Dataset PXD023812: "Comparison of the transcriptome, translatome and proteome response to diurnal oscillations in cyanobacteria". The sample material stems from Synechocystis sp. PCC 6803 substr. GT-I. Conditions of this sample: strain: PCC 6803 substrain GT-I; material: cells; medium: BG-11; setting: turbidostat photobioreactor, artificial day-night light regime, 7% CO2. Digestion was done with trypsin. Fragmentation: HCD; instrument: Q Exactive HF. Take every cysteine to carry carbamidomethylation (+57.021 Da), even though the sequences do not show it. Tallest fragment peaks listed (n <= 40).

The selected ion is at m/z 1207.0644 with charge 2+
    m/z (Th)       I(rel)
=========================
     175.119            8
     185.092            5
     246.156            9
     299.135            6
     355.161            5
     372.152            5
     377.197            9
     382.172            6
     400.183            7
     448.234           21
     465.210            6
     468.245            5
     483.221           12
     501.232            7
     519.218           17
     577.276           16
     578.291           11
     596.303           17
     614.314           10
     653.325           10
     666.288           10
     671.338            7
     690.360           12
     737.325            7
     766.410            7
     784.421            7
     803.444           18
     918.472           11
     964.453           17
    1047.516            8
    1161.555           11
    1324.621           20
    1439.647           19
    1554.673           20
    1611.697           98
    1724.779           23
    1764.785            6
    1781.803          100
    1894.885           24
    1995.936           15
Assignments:
mz,ion
175.12,y1
246.16,y2
299.14,b4-H2O
377.20,y3
400.18,b5-H2O
448.23,y4
501.23,b6-H2O
577.28,y5
614.31,b7-H2O
671.34,b8-H2O
690.36,y6
784.42,b9-H2O
803.44,y7
918.47,y8
1047.52,y9
1161.56,y10
1324.62,y11
1439.65,y12
1554.67,y13
1611.70,y14
1724.78,y15
1764.79,y16-NH3
1781.80,y16
1894.89,y17
1995.94,y18
Putative peptide: GASTTTLGLGDDYNEDLLEAMAR
Conf.: firm
Competing matches: nothing close
Precursor mass error: +1.1 ppm
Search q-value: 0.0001
Protein match: Slr7060 protein (slr7060, Q6ZED8)
Taxon: Synechocystis sp.
Precursor neutral mass: 2412.114 Da